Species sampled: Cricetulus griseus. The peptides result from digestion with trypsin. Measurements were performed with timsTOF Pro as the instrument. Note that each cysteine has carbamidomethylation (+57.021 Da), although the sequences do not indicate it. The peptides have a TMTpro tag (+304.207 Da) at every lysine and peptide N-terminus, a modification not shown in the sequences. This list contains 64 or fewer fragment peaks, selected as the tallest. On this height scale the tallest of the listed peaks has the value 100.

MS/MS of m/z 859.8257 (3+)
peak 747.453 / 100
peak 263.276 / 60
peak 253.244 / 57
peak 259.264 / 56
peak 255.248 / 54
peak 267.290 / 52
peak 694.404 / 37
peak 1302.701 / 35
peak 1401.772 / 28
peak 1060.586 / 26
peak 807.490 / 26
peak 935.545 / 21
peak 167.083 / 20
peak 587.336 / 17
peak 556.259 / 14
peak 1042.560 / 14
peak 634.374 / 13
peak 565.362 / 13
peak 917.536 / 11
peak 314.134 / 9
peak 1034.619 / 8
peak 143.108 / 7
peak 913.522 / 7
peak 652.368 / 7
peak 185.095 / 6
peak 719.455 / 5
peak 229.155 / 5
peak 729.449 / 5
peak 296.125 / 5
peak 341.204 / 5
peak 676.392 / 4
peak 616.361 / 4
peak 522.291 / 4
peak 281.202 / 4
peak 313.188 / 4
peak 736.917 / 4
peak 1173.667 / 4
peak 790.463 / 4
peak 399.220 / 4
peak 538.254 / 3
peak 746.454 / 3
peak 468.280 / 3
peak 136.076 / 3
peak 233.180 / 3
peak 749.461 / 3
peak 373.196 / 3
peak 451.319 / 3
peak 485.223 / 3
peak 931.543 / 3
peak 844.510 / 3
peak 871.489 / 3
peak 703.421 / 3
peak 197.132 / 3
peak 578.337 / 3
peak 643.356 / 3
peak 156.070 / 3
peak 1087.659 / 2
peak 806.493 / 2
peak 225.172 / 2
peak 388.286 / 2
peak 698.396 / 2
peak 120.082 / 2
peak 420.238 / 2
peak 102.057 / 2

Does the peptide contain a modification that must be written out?
None to report.

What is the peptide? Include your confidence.
- DITLPSELEVAAVQIENK: 0.99

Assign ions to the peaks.
296.125 internal PSE-H2O; 314.134 internal PSE; 399.220 internal TLPS; 420.238 b1; 451.319 y1; 468.280 y5²⁺; 556.259 internal PSELE; 565.362 y2; 616.361 b3-H2O; 634.374 b3; 676.392 y3-H2O; 694.404 y3; 729.449 b4-H2O; 747.453 b4; 790.463 y4-NH3; 807.490 y4; 844.510 b5; 913.522 b6-H2O; 917.536 y5-H2O; 931.543 b6; 935.545 y5; 1034.619 y6; 1042.560 b7-H2O; 1060.586 b7; 1087.659 y7-H2O; 1173.667 b8; 1302.701 b9; 1401.772 b10

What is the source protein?
Microtubule-associated protein (I79_011286, G3HKQ7), residues 434 to 451 (other genes whose proteins hold it: 2).

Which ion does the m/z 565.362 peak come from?
Peak at m/z 565.362, assigned y2: the last 2 residues (NK), charge 1+.

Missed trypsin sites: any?
Missed cleavages: none.